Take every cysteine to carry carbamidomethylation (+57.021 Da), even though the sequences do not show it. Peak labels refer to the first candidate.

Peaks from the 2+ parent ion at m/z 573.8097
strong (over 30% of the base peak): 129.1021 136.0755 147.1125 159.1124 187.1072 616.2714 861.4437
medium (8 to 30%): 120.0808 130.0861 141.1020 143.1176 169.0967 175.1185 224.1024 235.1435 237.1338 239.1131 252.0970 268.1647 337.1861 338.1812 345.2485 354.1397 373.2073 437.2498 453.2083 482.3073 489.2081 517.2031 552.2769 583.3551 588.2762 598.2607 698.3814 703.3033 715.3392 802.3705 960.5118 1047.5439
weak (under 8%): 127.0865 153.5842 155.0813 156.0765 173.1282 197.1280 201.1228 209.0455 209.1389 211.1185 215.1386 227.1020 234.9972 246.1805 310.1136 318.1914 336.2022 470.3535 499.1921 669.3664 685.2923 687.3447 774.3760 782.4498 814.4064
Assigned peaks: 147.1125 -> y(1), 246.1805 -> y(2), 345.2485 -> y(3), 482.3073 -> y(4), 583.3551 -> y(5), 698.3814 -> y(6), 861.4437 -> y(7), 960.5118 -> y(8), 1047.5439 -> y(9), 187.1072 -> b(2), 802.3705 -> b(7), 129.1021 -> y(1)-H2O, 130.0861 -> y(1)-NH3, 169.0967 -> b(2)-H2O, 268.1647 -> b(3)-H2O, 159.1124 -> a(2), 774.3760 -> a(7), 209.1389 -> HV-CO internal, 211.1185 -> TH-CO internal, 237.1338 -> HV internal, 239.1131 -> TH internal, 336.2022 -> HVV internal, 338.1812 -> THV internal, 354.1397 -> DTH internal, 437.2498 -> THVV internal, 453.2083 -> DTHV internal, 517.2031 -> YDTH internal, 136.0755 -> imm. Y
Rank 1: VSVYDTHVVK
ID confidence: firm, 99%
Modifications: none | Molecular formula: C52H83N13O16 | Calculated monoisotopic mass: 1145.6081 Da | Observed mass: 1145.605 Da | Order not fixed by the main ion series: none

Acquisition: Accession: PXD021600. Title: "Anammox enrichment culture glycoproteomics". The study's record names Candidatus Kuenenia stuttgartensis and Candidatus Brocadia sapporoensis. Conditions of this sample: material: enrichment culture biomass. Protein cleavage by trypsin. MS instrument: Q Exactive | fragmentation: HCD.